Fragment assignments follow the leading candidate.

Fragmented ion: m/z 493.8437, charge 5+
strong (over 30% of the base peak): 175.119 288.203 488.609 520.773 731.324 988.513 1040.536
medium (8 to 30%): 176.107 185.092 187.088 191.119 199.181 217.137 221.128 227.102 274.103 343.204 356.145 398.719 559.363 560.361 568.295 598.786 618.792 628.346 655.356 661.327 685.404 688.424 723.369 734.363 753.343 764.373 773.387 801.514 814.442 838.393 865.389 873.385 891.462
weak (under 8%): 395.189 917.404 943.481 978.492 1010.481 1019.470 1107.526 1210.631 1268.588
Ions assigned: 175.119 [y1], 288.203 [y2], 343.204 [y6++], 356.145 [int(PEE)], 398.719 [y7-H2O++], 520.773 [y9++], 685.404 [y6], 764.373 [b22+++], 773.387 [y15-NH3++], 814.442 [y7], 943.481 [y8], 1040.536 [y9], 1210.631 [y11]
Peptide candidates:
1) SAFTMHVEAGHSAVPEEGPKDLR (90%)
Mods: none | Elemental formula: C106H165N31O35S | Calculated monoisotopic mass: 2464.1805 Da | Matched intensity: 39% | Cleavages seen: 7 of 22

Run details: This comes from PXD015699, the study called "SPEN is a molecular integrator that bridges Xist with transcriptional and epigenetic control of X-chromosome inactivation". Taxonomy: Mus musculus. Conditions of this sample: material: nuclear extract; extract: GFP-trap immunoprecipitate. The proteins underwent trypsin digestion. Precursors were fragmented using HCD; instrument: Q Exactive HF-X.